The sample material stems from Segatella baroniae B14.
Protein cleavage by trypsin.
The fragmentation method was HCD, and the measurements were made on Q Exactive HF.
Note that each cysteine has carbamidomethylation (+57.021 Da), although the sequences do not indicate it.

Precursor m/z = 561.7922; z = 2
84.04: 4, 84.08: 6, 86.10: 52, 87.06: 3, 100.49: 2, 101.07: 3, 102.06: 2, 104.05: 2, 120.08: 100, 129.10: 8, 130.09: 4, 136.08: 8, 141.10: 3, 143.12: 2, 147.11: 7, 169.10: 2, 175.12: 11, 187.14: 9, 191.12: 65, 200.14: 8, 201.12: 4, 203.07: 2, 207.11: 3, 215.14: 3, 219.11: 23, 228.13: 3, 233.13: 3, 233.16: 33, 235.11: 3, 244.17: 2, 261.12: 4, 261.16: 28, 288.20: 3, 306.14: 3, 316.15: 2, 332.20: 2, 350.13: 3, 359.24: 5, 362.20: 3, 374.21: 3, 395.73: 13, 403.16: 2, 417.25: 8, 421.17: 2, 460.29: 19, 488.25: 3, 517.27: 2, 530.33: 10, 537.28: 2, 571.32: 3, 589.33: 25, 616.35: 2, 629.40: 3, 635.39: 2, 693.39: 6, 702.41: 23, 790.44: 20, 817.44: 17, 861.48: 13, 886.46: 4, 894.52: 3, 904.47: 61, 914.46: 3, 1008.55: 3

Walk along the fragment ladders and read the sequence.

The precursor sits at m/z 561.7922 with charge 2+, so the neutral mass is 1121.570 Da.

y series, reading in from the C-terminus, initial value water plus a proton (19.018):
y1 175.12: +156.10 = R
y2 288.20: +113.08 = L/I
y3 359.24: +71.04 = A
y4 460.29: +101.05 = T
y5 589.33: +129.04 = E
y6 702.41: +113.08 = L/I
y7 817.44: +115.03 = D
y8 904.47: +87.03 = S
Remaining mass between the last y ion and MH+: 218.11 = possibly A + F

b series from the N-terminal end, starting value H+ (1.007):
b2 219.11: +218.10 = possibly A + F
b3 306.14: +87.03 = S
b4 421.17: +115.03 = D

So far the sequence reads [218.10 Da]SDLETALR, with masses in place of the unread parts. L is written for L/I.

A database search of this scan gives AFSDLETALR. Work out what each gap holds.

218.10 = AF (calculated 218.106)
The whole peptide comes to 1121.572 Da, against 1121.570 measured.

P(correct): 0.99
Fragment annotation:
m/z 175.12: y1
m/z 288.20: y2
m/z 359.24: y3
m/z 460.29: y4
m/z 589.33: y5
m/z 702.41: y6
m/z 817.44: y7
m/z 904.47: y8
m/z 219.11: b2
m/z 306.14: b3
m/z 421.17: b4
m/z 571.32: y5-H2O
m/z 886.46: y8-H2O
m/z 517.27: y9-H2O++
m/z 403.16: b4-H2O
m/z 191.12: a2
m/z 203.07: int(SD)
m/z 207.11: int(FS-CO)
m/z 235.11: int(FS)
m/z 316.15: int(SDL)
m/z 350.13: int(FSD)
m/z 84.04: E-H2O immonium
m/z 86.10: L/I immonium
m/z 102.06: E immonium
m/z 120.08: F immonium
Probably co-isolated: IFAPYINGVK/2 at m/z 561.32, with y1 147.11, b2 261.16, b3 332.20, y4 417.25, y5 530.33, y6 693.39, y7 790.44, y8 861.48, y9 1008.55